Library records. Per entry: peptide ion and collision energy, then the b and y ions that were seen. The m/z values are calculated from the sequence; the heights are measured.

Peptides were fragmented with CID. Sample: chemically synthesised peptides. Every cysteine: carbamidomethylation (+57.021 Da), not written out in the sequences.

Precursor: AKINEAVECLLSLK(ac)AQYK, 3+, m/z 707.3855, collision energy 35
x=310.1761 intensity=16 assignment=y2
x=313.2234 intensity=2 assignment=b3
x=340.1923 intensity=2 assignment=y5++
x=396.7343 intensity=5 assignment=y6++
x=427.2664 intensity=1 assignment=b4
x=428.2322 intensity=4 assignment=b8++
x=438.2347 intensity=15 assignment=y3
x=440.2504 intensity=10 assignment=y7++
x=496.7924 intensity=11 assignment=y8++
x=508.2475 intensity=4 assignment=b9++
x=509.2718 intensity=49 assignment=y4
x=553.3344 intensity=6 assignment=y9++
x=556.3090 intensity=12 assignment=b5
x=564.7896 intensity=16 assignment=b10++
x=621.3315 intensity=31 assignment=b11++
x=627.3461 intensity=7 assignment=b6
x=633.3497 intensity=6 assignment=y10++
x=664.8476 intensity=30 assignment=b12++
x=679.3774 intensity=100 assignment=y5
x=721.3896 intensity=5 assignment=b13++
x=726.4145 intensity=10 assignment=b7
x=747.4053 intensity=3 assignment=y12++
x=782.9238 intensity=3 assignment=y13++
x=792.4614 intensity=22 assignment=y6
x=806.4424 intensity=40 assignment=b14++
x=841.9609 intensity=16 assignment=b15++
x=847.4451 intensity=9 assignment=y14++
x=855.4570 intensity=5 assignment=b8
x=879.4935 intensity=48 assignment=y7
x=904.4666 intensity=2 assignment=y15++
x=905.9902 intensity=47 assignment=b16++
x=987.5219 intensity=47 assignment=b17++
x=992.5775 intensity=11 assignment=y8
x=1015.4877 intensity=4 assignment=b9
x=1025.0560 intensity=2 assignment=y17++
x=1128.5718 intensity=16 assignment=b10
x=1241.6559 intensity=5 assignment=b11
x=1328.6879 intensity=3 assignment=b12

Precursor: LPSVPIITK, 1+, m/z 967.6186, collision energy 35
x=361.2445 intensity=7 assignment=y3
x=397.2445 intensity=5 assignment=b4
x=474.3286 intensity=1 assignment=y4
x=494.2973 intensity=3 assignment=b5
x=571.3813 intensity=100 assignment=y5
x=607.3813 intensity=12 assignment=b6
x=670.4498 intensity=10 assignment=y6
x=720.4655 intensity=11 assignment=b7
x=757.4818 intensity=23 assignment=y7
x=821.5131 intensity=5 assignment=b8
x=854.5346 intensity=9 assignment=y8

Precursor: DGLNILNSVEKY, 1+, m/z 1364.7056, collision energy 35
x=400.1827 intensity=1 assignment=b4
x=439.2187 intensity=1 assignment=y3
x=513.2667 intensity=7 assignment=b5
x=538.2871 intensity=2 assignment=y4
x=625.3192 intensity=10 assignment=y5
x=626.3508 intensity=7 assignment=b6
x=739.3621 intensity=17 assignment=y6
x=740.3937 intensity=5 assignment=b7
x=827.4258 intensity=8 assignment=b8
x=852.4462 intensity=17 assignment=y7
x=926.4942 intensity=10 assignment=b9
x=965.5302 intensity=7 assignment=y8
x=1055.5367 intensity=13 assignment=b10
x=1079.5731 intensity=9 assignment=y9
x=1183.6317 intensity=7 assignment=b11
x=1192.6572 intensity=3 assignment=y10
x=1249.6787 intensity=100 assignment=y11

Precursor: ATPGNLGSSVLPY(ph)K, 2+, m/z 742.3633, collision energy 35
x=390.1425 intensity=2 assignment=y2
x=487.1952 intensity=29 assignment=y3
x=554.2933 intensity=3 assignment=b6
x=600.2793 intensity=5 assignment=y4
x=611.3148 intensity=1 assignment=b7
x=656.3209 intensity=100 assignment=y12++
x=698.3468 intensity=3 assignment=b8
x=699.3477 intensity=2 assignment=y5
x=706.8447 intensity=2 assignment=y13++
x=786.3798 intensity=1 assignment=y6
x=873.4117 intensity=1 assignment=y7
x=884.4472 intensity=2 assignment=b10
x=930.4332 intensity=5 assignment=y8
x=997.5313 intensity=15 assignment=b11
x=1043.5173 intensity=2 assignment=y9
x=1311.6344 intensity=2 assignment=y12

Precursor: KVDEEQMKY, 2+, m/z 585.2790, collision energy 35
x=182.0812 intensity=5 assignment=y1
x=228.1707 intensity=3 assignment=b2
x=310.1761 intensity=16 assignment=y2
x=343.1976 intensity=12 assignment=b3
x=430.6945 intensity=2 assignment=b7++
x=441.2166 intensity=7 assignment=y3
x=472.2402 intensity=6 assignment=b4
x=494.7420 intensity=12 assignment=b8++
x=569.2752 intensity=7 assignment=y4
x=601.2828 intensity=8 assignment=b5
x=698.3178 intensity=10 assignment=y5
x=729.3414 intensity=20 assignment=b6
x=827.3604 intensity=19 assignment=y6
x=860.3818 intensity=100 assignment=b7
x=942.3873 intensity=40 assignment=y7
x=988.4768 intensity=21 assignment=b8
x=1041.4557 intensity=32 assignment=y8

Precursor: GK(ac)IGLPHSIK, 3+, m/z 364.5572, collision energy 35
x=171.1128 intensity=3 assignment=b3++
x=228.1343 intensity=29 assignment=b2
x=291.1739 intensity=14 assignment=y5++
x=341.2183 intensity=10 assignment=b3
x=347.2289 intensity=2 assignment=y3
x=347.7159 intensity=5 assignment=y6++
x=376.2267 intensity=20 assignment=y7++
x=398.2398 intensity=2 assignment=b4
x=432.7687 intensity=100 assignment=y8++
x=484.2878 intensity=1 assignment=y4
x=511.3239 intensity=2 assignment=b5
x=581.3406 intensity=15 assignment=y5
x=751.4461 intensity=2 assignment=y7

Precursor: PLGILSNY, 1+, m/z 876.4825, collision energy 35
x=268.1656 intensity=20 assignment=b3
x=296.1241 intensity=8 assignment=y2
x=381.2496 intensity=63 assignment=b4
x=383.1561 intensity=12 assignment=y3
x=494.3337 intensity=88 assignment=b5
x=496.2402 intensity=26 assignment=y4
x=581.3657 intensity=52 assignment=b6
x=609.3243 intensity=8 assignment=y5
x=666.3457 intensity=18 assignment=y6
x=695.4086 intensity=100 assignment=b7
x=779.4298 intensity=6 assignment=y7

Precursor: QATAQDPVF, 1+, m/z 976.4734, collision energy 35
x=301.1506 intensity=4 assignment=b3
x=362.2074 intensity=35 assignment=y3
x=372.1878 intensity=4 assignment=b4
x=477.2344 intensity=23 assignment=y4
x=500.2463 intensity=14 assignment=b5
x=605.2930 intensity=19 assignment=y5
x=615.2733 intensity=89 assignment=b6
x=676.3301 intensity=17 assignment=y6
x=712.3260 intensity=5 assignment=b7
x=777.3777 intensity=53 assignment=y7
x=811.3945 intensity=100 assignment=b8
x=848.4149 intensity=3 assignment=y8

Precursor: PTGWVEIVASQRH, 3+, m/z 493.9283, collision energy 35
x=156.0768 intensity=8 assignment=y1
x=199.1077 intensity=9 assignment=b2
x=256.1292 intensity=2 assignment=b3
x=264.1379 intensity=7 assignment=y4++
x=299.6564 intensity=19 assignment=y5++
x=312.1779 intensity=7 assignment=y2
x=349.1906 intensity=20 assignment=y6++
x=405.7327 intensity=16 assignment=y7++
x=440.2365 intensity=16 assignment=y3
x=442.2085 intensity=14 assignment=b4
x=470.2540 intensity=10 assignment=y8++
x=519.7881 intensity=14 assignment=y9++
x=527.2685 intensity=55 assignment=y4
x=541.2769 intensity=10 assignment=b5
x=598.3056 intensity=88 assignment=y5
x=612.8278 intensity=12 assignment=y10++
x=641.3386 intensity=98 assignment=y11++
x=662.8541 intensity=49 assignment=b12++
x=670.3195 intensity=44 assignment=b6
x=691.8624 intensity=100 assignment=y12++
x=697.3740 intensity=83 assignment=y6
x=783.4036 intensity=60 assignment=b7
x=810.4581 intensity=5 assignment=y7
x=882.4720 intensity=12 assignment=b8
x=939.5007 intensity=2 assignment=y8
x=953.5091 intensity=4 assignment=b9